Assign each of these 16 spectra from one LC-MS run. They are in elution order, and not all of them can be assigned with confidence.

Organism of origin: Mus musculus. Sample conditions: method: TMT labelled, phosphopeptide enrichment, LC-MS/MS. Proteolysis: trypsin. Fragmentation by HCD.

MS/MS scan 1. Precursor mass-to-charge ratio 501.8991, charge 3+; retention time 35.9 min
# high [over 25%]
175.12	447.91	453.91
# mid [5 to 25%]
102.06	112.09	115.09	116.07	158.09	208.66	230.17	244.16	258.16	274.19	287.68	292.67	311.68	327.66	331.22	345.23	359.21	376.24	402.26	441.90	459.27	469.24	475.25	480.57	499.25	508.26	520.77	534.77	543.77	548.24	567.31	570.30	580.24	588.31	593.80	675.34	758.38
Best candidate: (tmt)-ERS(ph)M(ox)SENAVR
Confidence in the match: 99%
Alternative assignments: none
Ion assignments:
imm E	102.06
imm R-NH3	112.09
y1-NH3+	158.09
y1+	175.12
whole tag	230.17
b2++	258.16
y2+	274.19
b3-H3PO4++	292.67
a1+	331.22
y3+	345.23
b1+	359.21
y4+	459.27
parent-H3PO4+++	469.24
parent-CH4SO+++	480.57
y5-H2O+	570.30
b7++	580.24
y5+	588.31
y6+	675.34
y7-CH4SO+	758.38

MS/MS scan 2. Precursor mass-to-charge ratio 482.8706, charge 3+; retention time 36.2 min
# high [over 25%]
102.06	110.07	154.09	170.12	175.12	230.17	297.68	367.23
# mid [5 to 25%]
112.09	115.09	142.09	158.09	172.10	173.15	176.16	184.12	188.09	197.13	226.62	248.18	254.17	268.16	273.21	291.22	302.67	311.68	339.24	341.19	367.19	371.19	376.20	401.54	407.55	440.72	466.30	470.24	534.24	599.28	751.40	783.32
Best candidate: (tmt)-HVS(ph)SEEM(ox)M(ox)R
Confidence in the match: 90%
Alternative assignments: (tmt)-HVSS(ph)EEM(ox)M(ox)R - 10%
Too few site-determining ions to place the modification firmly.
Ion assignments for the first candidate:
imm E	102.06
imm H	110.07
imm R-NH3	112.09
y1-NH3+	158.09
y1+	175.12
b1++	184.12
whole tag	230.17
b3-H3PO4++	268.16
b4-H3PO4++	311.68
a1+	339.24
b1+	367.23
b5-H3PO4++	376.20
b6-H3PO4++	440.72
b2+	466.30
y4-CH4SO+	534.24
b5-H3PO4+	751.40

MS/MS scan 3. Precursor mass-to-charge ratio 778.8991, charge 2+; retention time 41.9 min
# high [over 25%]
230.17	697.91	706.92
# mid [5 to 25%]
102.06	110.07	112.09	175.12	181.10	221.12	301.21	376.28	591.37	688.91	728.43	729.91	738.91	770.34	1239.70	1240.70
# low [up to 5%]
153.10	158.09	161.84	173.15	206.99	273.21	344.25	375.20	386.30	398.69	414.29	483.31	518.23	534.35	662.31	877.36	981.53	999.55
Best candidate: (tmt)-ALS(ph)M(ox)THGSAK(tmt)
Confidence in the match: 90%
Alternative assignments: (tmt)-ALSM(ox)T(ph)HGSAK(tmt) - 10%
Too few site-determining ions to place the modification firmly.
Ion assignments for the first candidate:
imm H	110.07
whole tag	230.17
a1+	273.21
b1+	301.21
y1+	376.28
a2+	386.30
b2+	414.29
b3-H3PO4+	483.31
y3+	534.35
y4+	591.37
y5+	728.43
parent-H3PO4++	729.91

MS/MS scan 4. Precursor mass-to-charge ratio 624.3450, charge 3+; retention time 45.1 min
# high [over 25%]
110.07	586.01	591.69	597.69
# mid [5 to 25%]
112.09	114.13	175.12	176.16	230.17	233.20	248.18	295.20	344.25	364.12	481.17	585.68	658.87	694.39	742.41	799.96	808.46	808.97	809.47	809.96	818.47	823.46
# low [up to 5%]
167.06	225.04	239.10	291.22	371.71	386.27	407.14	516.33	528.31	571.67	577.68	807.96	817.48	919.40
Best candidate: (tmt)-RAS(ph)SEIVTEGK(tmt)R
Confidence in the match: 55%
Alternative assignments: (tmt)-RASS(ph)EIVTEGK(tmt)R - 40%
Too few site-determining ions to place the modification firmly.
Ion assignments for the first candidate:
imm R-NH3	112.09
y1+	175.12
whole tag	230.17
y3++	295.20
b5-H3PO4++	371.71
b1+	386.27
y7++	516.33
b8-H3PO4++	528.31
parent-H3PO4+++	591.69
y10-H3PO4++	658.87
y11-H3PO4++	694.39
b5-H3PO4+	742.41
b11-H3PO4++	799.96

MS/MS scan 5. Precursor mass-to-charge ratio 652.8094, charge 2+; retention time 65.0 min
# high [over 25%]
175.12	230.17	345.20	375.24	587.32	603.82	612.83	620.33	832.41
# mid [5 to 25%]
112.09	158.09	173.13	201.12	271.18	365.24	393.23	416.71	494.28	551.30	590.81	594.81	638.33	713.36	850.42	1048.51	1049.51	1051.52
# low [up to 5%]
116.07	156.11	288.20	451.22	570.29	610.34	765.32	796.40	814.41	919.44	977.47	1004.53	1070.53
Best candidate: (tmt)-YTGS(ph)PDSLR
Confidence in the match: 99%
Alternative assignments: none
Ion assignments:
imm R-NH3	112.09
y1-NH3+	158.09
int(SL-CO)	173.13
y1+	175.12
int(SL)	201.12
whole tag	230.17
y2-NH3+	271.18
y2+	288.20
a1+	365.24
y3+	375.24
b1+	393.23
b2+	494.28
b3+	551.30
y5-NH3+	570.29
y5+	587.32
parent-H3PO4++	603.82
b4-H3PO4+	620.33
y7-H3PO4+	713.36
y8-H3PO4+	814.41
b6-H3PO4+	832.41
b7-H3PO4+	919.44

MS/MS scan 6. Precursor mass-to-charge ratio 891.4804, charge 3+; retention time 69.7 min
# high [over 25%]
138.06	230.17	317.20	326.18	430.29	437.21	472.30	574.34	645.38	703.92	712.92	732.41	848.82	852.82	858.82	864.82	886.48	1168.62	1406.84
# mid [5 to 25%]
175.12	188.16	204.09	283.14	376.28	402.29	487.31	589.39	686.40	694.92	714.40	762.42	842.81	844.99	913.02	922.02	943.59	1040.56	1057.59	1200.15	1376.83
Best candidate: (tmt)-SIGSASPGPGQPPLSS(ph)PTRGGVK(tmt)
Confidence in the match: 85%
Alternative assignments: (tmt)-SIGSASPGPGQPPLS(ph)SPTRGGVK(tmt) - 15%
Too few site-determining ions to place the modification firmly.
Ion assignments for the first candidate:
whole tag	230.17
int(PGQ)	283.14
b1+	317.20
y1+	376.28
a2+	402.29
b2+	430.29
int(PGPGQ)	437.21
y7++	472.30
b3+	487.31
b4+	574.34
y4+	589.39
b5+	645.38
y12-H3PO4++	703.92
b6-H2O+	714.40
b6+	732.41
y15-H3PO4++	844.99
parent-H3PO4+++	858.82
b8+	886.48
y17-H3PO4++	922.02
y7+	943.59
b10+	1040.56
b11+	1168.62
y12-H3PO4+	1406.84

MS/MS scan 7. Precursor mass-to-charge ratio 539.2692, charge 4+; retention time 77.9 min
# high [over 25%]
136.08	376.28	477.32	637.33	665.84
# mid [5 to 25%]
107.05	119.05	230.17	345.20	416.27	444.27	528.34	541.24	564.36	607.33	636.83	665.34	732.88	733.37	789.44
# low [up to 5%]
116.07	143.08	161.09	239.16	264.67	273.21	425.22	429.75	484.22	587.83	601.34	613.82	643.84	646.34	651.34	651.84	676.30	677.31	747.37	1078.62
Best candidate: (tmt)-DVYLS(ph)PRDDGYSTK(tmt)
Confidence in the match: 99%
Alternative assignments: none
Ion assignments:
imm Y	136.08
whole tag	230.17
y2++	239.16
b1+	345.20
y1+	376.28
a2+	416.27
b2+	444.27
y2+	477.32
int(PRDD)	484.22
int(PRDDG)	541.24
y3+	564.36
b3+	607.33
b9-H3PO4++	636.83
b9-H3PO4++ iso1	637.33
b10-H3PO4++	665.34
b10-H3PO4++ iso1	665.84
b5-H3PO4+	789.44

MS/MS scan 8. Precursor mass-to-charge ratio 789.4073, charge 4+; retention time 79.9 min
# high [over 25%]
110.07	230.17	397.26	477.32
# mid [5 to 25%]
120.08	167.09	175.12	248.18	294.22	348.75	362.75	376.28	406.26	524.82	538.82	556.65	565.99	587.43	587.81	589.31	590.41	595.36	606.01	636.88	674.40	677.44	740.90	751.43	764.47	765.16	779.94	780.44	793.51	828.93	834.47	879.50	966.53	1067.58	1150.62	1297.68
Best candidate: (tmt)-K(tmt)HS(ph)PGEITGPGGHFM(ox)TSDSSLTK(tmt)
Confidence in the match: 99%
Alternative assignments: none
Ion assignments:
imm H	110.07
imm F	120.08
whole tag	230.17
b1++	294.22
b2++	362.75
y1+	376.28
b3-H3PO4++	397.26
y2+	477.32
b6-H3PO4++	538.82
b1+	587.43
b6++	587.81
y3+	590.41
b7-H3PO4++	595.36
b9-H3PO4++	674.40
y4+	677.44
b11-H3PO4++	751.43
y5+	764.47
b12-H3PO4++	779.94
b12-H3PO4++ iso1	780.44
b3-H3PO4+	793.51
b12++	828.93
y6+	879.50
y7+	966.53
y8+	1067.58
y9-CH4SO+	1150.62
y10-CH4SO+	1297.68

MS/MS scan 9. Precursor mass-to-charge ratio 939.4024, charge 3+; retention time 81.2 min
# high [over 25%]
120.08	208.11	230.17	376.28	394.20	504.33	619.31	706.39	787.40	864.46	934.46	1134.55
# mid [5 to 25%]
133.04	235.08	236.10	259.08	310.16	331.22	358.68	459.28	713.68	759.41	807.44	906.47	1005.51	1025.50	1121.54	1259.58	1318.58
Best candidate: (tmt)-TQC(cam)PAFAEM(ox)SC(cam)S(ph)PC(cam)GTSDQK(tmt)
Confidence in the match: 75%
Alternative assignments: (tmt)-TQC(cam)PAFAEM(ox)S(ph)C(cam)SPC(cam)GTSDQK(tmt) - 25%
Too few site-determining ions to place the modification firmly.
Ion assignments for the first candidate:
imm F	120.08
imm C(cam)	133.04
whole tag	230.17
int(M(ox)S)	235.08
b1+	331.22
y1+	376.28
b2+	459.28
y2+	504.33
b3+	619.31
y4+	706.39
a5+	759.41
b5+	787.40
y5+	807.44
y6+	864.46
a6+	906.47
b6+	934.46
b7+	1005.51
y8+	1121.54
b8+	1134.55

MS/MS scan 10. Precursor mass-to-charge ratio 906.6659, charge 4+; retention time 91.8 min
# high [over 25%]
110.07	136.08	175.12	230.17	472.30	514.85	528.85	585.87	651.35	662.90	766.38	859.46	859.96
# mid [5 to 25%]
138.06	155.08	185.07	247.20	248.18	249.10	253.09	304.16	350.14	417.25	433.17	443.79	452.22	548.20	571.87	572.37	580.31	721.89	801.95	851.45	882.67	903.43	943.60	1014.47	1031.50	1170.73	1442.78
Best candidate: (tmt)-GLK(tmt)EGINPGYDDYADS(ph)DEDQHDAYLER
Confidence in the match: 60%
Alternative assignments: (tmt)-GLK(tmt)EGINPGYDDY(ph)ADSDEDQHDAYLER - 40%
Too few site-determining ions to place the modification firmly.
Ion assignments for the first candidate:
imm H	110.07
imm Y	136.08
int(PG)	155.08
y1+	175.12
whole tag	230.17
int(HD)	253.09
y2+	304.16
int(DYA)	350.14
y3+	417.25
int(PGYD)	433.17
b4++	443.79
y7++	452.22
b5++	472.30
b6++	528.85
int(PGYDD)	548.20
y4+	580.31
b7++	585.87
y5+	651.35
b9++	662.90
y6+	766.38
b11++	801.95
b12++	859.46
b12++ iso1	859.96
y7+	903.43
b5+	943.60
y8-NH3+	1014.47
y8+	1031.50
b7+	1170.73

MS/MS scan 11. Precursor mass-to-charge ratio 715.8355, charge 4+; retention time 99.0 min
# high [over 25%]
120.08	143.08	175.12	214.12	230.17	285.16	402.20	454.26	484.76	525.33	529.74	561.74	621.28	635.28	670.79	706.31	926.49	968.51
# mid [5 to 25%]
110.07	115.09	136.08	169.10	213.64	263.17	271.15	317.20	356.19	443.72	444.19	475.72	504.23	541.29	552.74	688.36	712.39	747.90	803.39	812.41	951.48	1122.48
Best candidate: (tmt)-SHSFDM(ox)GDFAAAAAAVPGGYS(ph)PPRR
Confidence in the match: 99%
Alternative assignments: none
Ion assignments:
imm H	110.07
int(AA-CO)	115.09
imm F	120.08
imm Y	136.08
int(AA)	143.08
y1+	175.12
int(AAA)	214.12
whole tag	230.17
y4++	263.17
b3++	271.15
int(AAAA)	285.16
b1+	317.20
b5++	402.20
b2+	454.26
b6++	475.72
y9-H3PO4++	484.76
b7++	504.23
y4+	525.33
b3+	541.29
b8-H2O++	552.74
b8++	561.74
b9++	635.28
b10++	670.79
b4+	688.36
b11++	706.31
b5+	803.39
y9-H3PO4+	968.51
b8+	1122.48

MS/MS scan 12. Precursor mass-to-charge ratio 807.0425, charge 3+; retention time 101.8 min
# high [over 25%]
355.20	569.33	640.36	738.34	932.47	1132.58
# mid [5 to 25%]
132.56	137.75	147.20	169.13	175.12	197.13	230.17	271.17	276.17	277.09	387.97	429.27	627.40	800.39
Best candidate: (tmt)-AQS(ph)AAC(cam)M(ox)EISLPVTTEETR
Confidence in the match: 90%
Alternative assignments: none
Ion assignments:
int(PV-CO)	169.13
y1+	175.12
int(PV)	197.13
whole tag	230.17
y2+	276.17
int(M(ox)E)	277.09
b2+	429.27
b4-H3PO4+	569.33
b5-H3PO4+	640.36
b5+	738.34
b6-H3PO4+	800.39
y8+	932.47
y10+	1132.58

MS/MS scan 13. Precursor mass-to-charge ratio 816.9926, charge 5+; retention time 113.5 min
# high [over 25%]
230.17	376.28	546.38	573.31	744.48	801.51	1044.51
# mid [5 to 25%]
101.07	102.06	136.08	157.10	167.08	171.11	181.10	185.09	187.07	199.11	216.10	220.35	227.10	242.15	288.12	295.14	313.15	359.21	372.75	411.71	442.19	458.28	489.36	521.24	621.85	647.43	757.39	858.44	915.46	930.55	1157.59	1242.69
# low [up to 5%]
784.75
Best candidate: (tmt)-EVDPSTGELQS(ph)LQM(ox)PESEGPSSLDPSQEGPTGLK(tmt)
Confidence in the match: 35%
Alternative assignments: (tmt)-EVDPSTGELQSLQM(ox)PES(ph)EGPSSLDPSQEGPTGLK(tmt) - 20%; (tmt)-EVDPSTGELQSLQM(ox)PESEGPS(ph)SLDPSQEGPTGLK(tmt) - 20%; (tmt)-EVDPSTGELQSLQM(ox)PESEGPSS(ph)LDPSQEGPTGLK(tmt) - 15%
Too few site-determining ions to place the modification firmly.
Ion assignments for the first candidate:
imm Q	101.07
imm E	102.06
int(PS-CO)	157.10
int(PS-H2O)	167.08
int(GL)	171.11
int(PT-H2O)	181.10
int(PS)	185.09
int(GE)	187.07
int(PT)	199.11
int(SQ)	216.10
int(PE)	227.10
whole tag	230.17
int(LQ)	242.15
int(TGE)	288.12
int(PSQ-H2O)	295.14
int(PSQ)	313.15
b1+	359.21
y5++	372.75
y1+	376.28
int(PSQE)	442.19
b2+	458.28
y2+	489.36
y3+	546.38
b3+	573.31
y10++	621.85
y4+	647.43
y5+	744.48
b5+	757.39
y6+	801.51
b6+	858.44
b7+	915.46
y7+	930.55
b8+	1044.51
b9+	1157.59
y10+	1242.69

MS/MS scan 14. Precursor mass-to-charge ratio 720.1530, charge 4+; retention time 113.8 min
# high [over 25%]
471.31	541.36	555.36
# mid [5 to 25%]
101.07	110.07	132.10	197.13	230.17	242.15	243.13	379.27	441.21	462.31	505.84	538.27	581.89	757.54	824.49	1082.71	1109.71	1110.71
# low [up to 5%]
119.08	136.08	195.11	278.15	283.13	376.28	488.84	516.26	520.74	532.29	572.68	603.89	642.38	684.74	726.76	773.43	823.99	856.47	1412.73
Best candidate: (tmt)-GIK(tmt)PSPAPPPYT(ph)PPTHVLQTQI
Confidence in the match: 70%
Alternative assignments: (tmt)-GIK(tmt)PSPAPPPY(ph)TPPTHVLQTQI - 10%; something else - 20%
Too few site-determining ions to place the modification firmly.
Ion assignments for the first candidate:
imm Q	101.07
imm H	110.07
y1+	132.10
imm Y	136.08
int(PP)	195.11
whole tag	230.17
y2-H2O+	242.15
y2-NH3+	243.13
b3++	379.27
b5-H2O++	462.31
b5++	471.31
int(PPTHV)	532.29
b7++	555.36
b8++	603.89
b3+	757.54
b12-H3PO4++	823.99
b12-H3PO4++ iso1	824.49
b7+	1109.71

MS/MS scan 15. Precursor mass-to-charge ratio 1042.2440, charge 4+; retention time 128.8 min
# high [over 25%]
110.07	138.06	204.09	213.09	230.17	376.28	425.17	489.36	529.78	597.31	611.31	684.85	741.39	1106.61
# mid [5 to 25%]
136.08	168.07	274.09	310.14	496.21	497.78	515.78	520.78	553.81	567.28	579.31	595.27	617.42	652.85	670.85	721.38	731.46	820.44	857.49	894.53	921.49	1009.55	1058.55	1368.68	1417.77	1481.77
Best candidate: (tmt)-GTSVM(ox)VTHYFLPPDDAVQS(ph)DDDSGTVPDYNQLK(tmt)
Confidence in the match: 35%
Alternative assignments: (tmt)-GTSVM(ox)VTHYFLPPDDAVQSDDDS(ph)GTVPDYNQLK(tmt) - 35%; (tmt)-GTSVM(ox)VTHYFLPPDDAVQSDDDSGT(ph)VPDYNQLK(tmt) - 20%
Too few site-determining ions to place the modification firmly.
Ion assignments for the first candidate:
imm H	110.07
imm Y	136.08
int(PD)	213.09
whole tag	230.17
int(PPD)	310.14
y1+	376.28
int(PPDD)	425.17
y2+	489.36
int(PPDDA)	496.21
b8-H2O++	520.78
b8++	529.78
y7++	553.81
int(PPDDAV)	595.27
b9++	611.31
y3+	617.42
b10++	684.85
b5+	721.38
y4+	731.46
b11++	741.39
b6+	820.44
b7-CH4SO+	857.49
y5+	894.53
b7+	921.49
y6+	1009.55
b8+	1058.55
y7+	1106.61
b10+	1368.68
b11-CH4SO+	1417.77
b11+	1481.77

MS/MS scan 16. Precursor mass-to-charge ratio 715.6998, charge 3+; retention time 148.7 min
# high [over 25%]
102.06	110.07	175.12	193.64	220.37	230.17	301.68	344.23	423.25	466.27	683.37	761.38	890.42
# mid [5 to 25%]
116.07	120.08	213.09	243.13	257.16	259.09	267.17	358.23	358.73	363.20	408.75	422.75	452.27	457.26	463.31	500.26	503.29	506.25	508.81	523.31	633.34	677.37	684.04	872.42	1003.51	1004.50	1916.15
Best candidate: (tmt)-RFS(ph)IESLLEEETQVR
Confidence in the match: 99%
Alternative assignments: none
Ion assignments:
imm E	102.06
imm F	120.08
y1+	175.12
b1++	193.64
whole tag	230.17
y2-NH3+	257.16
b2++	267.17
b3-H3PO4++	301.68
b4-H3PO4++	358.23
b5-H3PO4++	422.75
b6-H3PO4++	466.27
y4+	503.29
b6-H2O++	506.25
y6+	761.38
y7+	890.42
y8+	1003.51
y8+ iso1	1004.50